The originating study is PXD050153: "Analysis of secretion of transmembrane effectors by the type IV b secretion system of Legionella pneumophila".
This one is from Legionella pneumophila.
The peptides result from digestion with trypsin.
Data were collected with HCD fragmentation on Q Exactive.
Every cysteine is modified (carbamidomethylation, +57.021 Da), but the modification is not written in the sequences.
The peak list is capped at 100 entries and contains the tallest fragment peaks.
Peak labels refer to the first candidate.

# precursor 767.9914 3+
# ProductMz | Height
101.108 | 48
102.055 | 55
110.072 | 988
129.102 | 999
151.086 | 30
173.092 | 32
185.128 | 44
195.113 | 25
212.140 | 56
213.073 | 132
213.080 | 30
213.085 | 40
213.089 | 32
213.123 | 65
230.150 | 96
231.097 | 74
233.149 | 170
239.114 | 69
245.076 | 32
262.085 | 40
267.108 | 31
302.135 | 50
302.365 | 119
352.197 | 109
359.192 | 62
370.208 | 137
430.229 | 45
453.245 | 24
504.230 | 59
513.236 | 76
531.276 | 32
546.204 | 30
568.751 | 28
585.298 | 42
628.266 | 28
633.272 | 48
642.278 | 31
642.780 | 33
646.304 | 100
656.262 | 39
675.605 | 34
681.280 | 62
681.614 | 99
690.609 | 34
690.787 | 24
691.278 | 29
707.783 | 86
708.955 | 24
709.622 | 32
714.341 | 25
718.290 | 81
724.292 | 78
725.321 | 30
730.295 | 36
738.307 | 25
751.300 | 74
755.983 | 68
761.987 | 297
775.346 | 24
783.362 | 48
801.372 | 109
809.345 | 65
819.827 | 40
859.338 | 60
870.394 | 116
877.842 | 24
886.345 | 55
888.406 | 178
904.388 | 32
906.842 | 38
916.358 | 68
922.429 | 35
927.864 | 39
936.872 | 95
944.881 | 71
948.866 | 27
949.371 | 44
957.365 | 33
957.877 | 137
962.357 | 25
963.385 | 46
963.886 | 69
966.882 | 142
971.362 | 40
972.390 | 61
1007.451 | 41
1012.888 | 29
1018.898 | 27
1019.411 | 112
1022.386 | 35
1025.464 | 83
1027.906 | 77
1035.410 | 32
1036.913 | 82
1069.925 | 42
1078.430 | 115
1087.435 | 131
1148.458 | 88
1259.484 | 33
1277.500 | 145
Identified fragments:
101.108  a1
102.055  immonium E
110.072  immonium H
173.092  int(AT)
212.140  b2-H2O
213.085  int(TE-H2O)
213.123  b2-NH3
230.150  b2
231.097  int(TE)
233.149  y2
239.114  int(TH)
245.076  int(DE)
267.108  int(EH)
302.135  int(TEA)
352.197  y3-H2O
359.192  b3
370.208  y3
430.229  b4
453.245  y4-H2O
504.230  y9-H2O^2
513.236  y9^2
531.276  b5
568.751  y10-H2O^2
585.298  y5
633.272  y11-H2O^2
642.278  y11^2
642.780  y11^2 iso1
646.304  b6
690.787  y12-H2O^2
691.278  y12-NH3^2
707.783  b12^2
714.341  y6
751.300  b13^2
761.987  prec-H2O^3
775.346  b7
783.362  y7-H2O
801.372  y7
819.827  y14-H2O^2
859.338  b15^2
870.394  y8-H2O
877.842  y15-NH3^2
886.345  y15^2
888.406  y8
904.388  b8
916.358  b16^2
927.864  y16-H2O^2
936.872  y16^2
957.877  b17-H2O^2
963.385  y17-H2O^2
963.886  y17-H2O^2 iso1
966.882  b17^2
972.390  y17^2
1007.451  y9-H2O
1019.411  b9
1025.464  y9
1027.906  y18-H2O^2
1035.410  b18^2
1036.913  y18^2
1078.430  y19-H2O^2
1087.435  y19^2
1148.458  b10
1259.484  b11-H2O
1277.500  b11
ID: KTEATDEEDEEHSSENTHTL [0.99]
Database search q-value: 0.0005 | Order not fixed by the main ion series: T19-L20